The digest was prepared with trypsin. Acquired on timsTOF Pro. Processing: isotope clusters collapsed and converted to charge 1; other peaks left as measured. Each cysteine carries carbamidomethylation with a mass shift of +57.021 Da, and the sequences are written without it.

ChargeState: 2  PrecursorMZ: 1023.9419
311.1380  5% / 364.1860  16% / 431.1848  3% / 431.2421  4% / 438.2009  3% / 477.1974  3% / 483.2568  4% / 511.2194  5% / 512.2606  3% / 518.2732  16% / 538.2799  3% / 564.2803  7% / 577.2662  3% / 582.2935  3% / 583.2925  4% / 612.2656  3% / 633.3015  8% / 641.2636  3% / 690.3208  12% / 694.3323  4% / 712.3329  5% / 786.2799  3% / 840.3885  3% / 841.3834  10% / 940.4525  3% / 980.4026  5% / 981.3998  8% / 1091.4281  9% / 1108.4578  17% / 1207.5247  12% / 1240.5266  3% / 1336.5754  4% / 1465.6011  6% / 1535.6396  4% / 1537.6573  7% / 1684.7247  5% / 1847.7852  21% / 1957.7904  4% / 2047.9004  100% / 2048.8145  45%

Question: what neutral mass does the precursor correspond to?
2045.869 Da = 2 × (m/z − 1.00728).

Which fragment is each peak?
y3 (431.24); y4 (518.27); y5 (633.30); y6 (690.32); y9 (1108.46); y10 (1207.52); y12 (1465.60); b3 (364.19); b5 (582.29); b7 (840.39); y9-NH3 (1091.43); b5-H2O (564.28); int(FAEE) (477.20); int(YFAE) (511.22)

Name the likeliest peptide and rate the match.
TVYFAEEVQ(+0.98)CEGN(+0.98)SFHK
Estimated confidence: 0.90

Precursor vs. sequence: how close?
Error in ppm: +0.8 (calculated m/z 1023.9411).

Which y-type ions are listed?
y3, y4, y5, y6, y9, y10 and y12.